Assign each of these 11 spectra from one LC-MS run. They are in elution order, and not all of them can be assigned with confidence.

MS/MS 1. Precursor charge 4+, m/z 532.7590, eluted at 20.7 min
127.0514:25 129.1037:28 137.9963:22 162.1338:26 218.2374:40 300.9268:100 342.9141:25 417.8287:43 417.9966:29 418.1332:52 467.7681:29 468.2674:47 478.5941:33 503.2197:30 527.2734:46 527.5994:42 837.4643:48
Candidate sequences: not identified

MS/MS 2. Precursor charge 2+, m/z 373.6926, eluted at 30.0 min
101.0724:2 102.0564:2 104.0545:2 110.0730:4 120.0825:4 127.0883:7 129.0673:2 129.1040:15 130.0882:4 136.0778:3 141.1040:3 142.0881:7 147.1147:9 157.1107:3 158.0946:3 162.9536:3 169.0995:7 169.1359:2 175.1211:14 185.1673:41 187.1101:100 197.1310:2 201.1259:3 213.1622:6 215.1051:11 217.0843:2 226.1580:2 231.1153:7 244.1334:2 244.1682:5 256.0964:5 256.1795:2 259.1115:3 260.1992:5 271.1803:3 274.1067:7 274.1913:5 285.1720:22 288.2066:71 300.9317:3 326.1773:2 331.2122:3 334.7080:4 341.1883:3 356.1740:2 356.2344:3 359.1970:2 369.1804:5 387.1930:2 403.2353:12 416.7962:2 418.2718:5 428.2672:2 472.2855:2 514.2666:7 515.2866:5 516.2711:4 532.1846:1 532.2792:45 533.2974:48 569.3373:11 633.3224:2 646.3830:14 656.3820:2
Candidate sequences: unidentified

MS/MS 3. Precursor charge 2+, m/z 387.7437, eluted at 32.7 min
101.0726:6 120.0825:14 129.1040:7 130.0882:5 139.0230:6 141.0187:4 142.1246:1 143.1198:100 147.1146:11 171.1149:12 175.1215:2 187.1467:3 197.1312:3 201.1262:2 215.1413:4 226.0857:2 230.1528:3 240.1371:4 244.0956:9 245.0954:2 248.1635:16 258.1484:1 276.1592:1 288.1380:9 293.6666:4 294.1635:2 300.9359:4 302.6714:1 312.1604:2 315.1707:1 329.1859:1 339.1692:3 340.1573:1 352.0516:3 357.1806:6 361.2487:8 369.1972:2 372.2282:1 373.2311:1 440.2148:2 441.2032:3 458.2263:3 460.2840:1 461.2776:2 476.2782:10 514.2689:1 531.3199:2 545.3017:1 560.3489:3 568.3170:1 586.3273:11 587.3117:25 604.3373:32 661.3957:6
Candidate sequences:
#1 ITVNVTK	0.90
Calculated mass: 773.4647 Da
Cleavages seen: 5 of 6
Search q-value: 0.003
Fragment matches:
  248.1635 y2
  147.1146 y1
  129.1040 y1-H2O
  661.3957 y6
  130.0882 y1-NH3
  215.1413 b2
  560.3489 y5
  197.1312 b2-H2O
  187.1467 a2
  230.1528 y2-H2O
  461.2776 y4

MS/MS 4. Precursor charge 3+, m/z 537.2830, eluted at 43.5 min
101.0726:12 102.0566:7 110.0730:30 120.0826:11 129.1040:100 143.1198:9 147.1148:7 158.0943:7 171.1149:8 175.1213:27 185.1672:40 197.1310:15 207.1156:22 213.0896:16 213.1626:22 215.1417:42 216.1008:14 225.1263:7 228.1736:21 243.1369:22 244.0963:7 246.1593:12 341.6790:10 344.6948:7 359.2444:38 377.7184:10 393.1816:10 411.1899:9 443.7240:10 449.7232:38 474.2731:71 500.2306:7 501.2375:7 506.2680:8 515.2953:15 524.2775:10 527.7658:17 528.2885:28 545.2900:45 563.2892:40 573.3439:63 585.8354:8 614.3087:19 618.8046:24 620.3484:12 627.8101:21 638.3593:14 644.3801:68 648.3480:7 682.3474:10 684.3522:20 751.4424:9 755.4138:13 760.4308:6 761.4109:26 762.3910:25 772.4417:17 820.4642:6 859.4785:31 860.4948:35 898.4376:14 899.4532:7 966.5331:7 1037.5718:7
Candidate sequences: unknown

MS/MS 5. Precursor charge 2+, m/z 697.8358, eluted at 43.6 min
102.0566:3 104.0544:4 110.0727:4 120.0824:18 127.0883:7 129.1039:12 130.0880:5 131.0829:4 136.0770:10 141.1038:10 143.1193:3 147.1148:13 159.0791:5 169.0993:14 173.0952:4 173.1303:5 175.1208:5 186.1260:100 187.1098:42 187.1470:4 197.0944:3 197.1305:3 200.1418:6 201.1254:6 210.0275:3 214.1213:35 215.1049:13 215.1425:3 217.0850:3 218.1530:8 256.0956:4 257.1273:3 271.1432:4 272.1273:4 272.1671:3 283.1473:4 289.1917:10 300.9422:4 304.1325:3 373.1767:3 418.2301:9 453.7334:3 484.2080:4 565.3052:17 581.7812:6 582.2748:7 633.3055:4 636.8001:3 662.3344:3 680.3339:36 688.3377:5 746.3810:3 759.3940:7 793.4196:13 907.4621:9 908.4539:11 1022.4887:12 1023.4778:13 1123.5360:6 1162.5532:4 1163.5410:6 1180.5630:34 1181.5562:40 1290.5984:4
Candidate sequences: unidentified

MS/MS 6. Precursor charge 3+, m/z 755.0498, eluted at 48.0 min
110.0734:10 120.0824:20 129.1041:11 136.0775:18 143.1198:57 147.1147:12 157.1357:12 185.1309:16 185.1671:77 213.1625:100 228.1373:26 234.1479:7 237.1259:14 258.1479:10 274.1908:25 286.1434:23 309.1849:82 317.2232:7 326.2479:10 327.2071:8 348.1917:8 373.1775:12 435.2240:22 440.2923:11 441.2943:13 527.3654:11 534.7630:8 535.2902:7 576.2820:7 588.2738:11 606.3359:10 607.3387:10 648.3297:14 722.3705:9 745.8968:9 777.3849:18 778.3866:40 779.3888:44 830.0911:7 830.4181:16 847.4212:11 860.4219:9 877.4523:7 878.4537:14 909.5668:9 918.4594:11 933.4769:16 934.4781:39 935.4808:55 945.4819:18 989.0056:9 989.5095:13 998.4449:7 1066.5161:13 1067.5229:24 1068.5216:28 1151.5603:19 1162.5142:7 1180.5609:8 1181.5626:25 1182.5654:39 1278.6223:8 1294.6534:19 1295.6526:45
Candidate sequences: not identified

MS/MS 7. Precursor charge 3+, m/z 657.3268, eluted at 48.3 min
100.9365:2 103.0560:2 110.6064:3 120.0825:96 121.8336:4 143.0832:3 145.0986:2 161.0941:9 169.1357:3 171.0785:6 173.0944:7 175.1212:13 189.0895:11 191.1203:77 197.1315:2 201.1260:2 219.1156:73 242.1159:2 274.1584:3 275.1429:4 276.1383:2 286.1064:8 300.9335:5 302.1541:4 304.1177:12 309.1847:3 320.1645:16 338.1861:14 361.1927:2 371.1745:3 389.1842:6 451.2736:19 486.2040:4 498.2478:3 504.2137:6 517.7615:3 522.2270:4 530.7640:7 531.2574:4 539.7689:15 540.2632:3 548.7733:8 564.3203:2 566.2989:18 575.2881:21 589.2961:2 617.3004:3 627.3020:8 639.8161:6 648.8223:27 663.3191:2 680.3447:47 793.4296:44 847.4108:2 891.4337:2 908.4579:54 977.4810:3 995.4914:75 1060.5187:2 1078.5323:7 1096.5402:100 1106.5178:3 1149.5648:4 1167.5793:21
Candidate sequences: unknown

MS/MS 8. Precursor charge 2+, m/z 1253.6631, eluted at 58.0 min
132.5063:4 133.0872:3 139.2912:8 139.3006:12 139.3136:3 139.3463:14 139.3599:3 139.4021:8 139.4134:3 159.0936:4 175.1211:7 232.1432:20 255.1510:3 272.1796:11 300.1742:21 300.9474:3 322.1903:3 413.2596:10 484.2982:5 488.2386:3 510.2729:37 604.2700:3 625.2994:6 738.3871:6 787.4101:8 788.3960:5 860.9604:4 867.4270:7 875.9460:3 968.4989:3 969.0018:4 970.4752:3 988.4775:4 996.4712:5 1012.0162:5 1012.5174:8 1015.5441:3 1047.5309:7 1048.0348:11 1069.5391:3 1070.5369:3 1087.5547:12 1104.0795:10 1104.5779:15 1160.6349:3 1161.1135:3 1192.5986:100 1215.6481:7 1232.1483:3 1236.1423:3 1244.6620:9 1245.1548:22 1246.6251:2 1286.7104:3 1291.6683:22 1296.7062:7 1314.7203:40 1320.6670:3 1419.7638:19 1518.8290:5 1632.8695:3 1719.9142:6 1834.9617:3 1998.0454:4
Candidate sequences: unidentified

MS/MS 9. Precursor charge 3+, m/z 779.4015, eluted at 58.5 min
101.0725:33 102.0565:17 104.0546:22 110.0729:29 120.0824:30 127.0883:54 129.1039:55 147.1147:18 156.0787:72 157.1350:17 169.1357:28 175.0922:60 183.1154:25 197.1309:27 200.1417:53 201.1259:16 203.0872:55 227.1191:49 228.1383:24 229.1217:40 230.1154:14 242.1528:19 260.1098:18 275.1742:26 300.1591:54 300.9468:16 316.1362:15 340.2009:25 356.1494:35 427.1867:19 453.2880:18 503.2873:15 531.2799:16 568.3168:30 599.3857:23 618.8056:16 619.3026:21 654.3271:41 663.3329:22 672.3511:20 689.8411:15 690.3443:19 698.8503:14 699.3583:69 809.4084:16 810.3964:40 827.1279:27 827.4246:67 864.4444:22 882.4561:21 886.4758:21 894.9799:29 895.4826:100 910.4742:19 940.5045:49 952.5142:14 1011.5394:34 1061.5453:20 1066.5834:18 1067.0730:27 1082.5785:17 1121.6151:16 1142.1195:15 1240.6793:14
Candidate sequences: not identified

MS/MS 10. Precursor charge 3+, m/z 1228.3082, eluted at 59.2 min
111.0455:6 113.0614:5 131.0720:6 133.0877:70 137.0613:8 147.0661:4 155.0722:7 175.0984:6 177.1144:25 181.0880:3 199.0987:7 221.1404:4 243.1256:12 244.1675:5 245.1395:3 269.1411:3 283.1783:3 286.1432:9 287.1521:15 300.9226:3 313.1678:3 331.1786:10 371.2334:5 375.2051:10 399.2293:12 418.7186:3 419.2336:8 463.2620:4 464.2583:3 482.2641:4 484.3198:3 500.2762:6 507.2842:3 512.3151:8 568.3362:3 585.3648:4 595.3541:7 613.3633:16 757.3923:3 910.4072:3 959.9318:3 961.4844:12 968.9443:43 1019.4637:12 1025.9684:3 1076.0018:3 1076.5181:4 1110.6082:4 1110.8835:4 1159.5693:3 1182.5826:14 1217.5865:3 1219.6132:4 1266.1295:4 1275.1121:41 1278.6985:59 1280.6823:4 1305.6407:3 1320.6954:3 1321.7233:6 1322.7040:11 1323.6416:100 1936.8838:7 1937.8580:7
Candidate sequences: unassigned

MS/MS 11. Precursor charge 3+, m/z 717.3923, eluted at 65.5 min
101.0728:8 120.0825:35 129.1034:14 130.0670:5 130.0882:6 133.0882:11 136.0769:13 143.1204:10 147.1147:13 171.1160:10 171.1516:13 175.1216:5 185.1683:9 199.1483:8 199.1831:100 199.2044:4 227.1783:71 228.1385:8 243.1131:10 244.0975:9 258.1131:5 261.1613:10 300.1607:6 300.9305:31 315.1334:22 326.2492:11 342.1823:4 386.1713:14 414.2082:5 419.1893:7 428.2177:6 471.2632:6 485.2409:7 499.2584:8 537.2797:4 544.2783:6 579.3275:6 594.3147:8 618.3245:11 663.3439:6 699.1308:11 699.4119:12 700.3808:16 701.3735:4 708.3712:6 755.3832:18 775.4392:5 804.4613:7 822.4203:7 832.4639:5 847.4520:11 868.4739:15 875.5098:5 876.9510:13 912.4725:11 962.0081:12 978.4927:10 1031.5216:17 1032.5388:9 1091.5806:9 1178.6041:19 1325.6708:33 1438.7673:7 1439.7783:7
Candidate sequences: no confident match

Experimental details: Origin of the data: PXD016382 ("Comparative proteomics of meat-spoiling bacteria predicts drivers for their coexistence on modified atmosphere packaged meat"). Sample details: material: bacterial cells; medium: meat simulation medium; time: exponential growth phase. Proteolysis: trypsin. Run on Q Exactive HF-X, fragmented with HCD.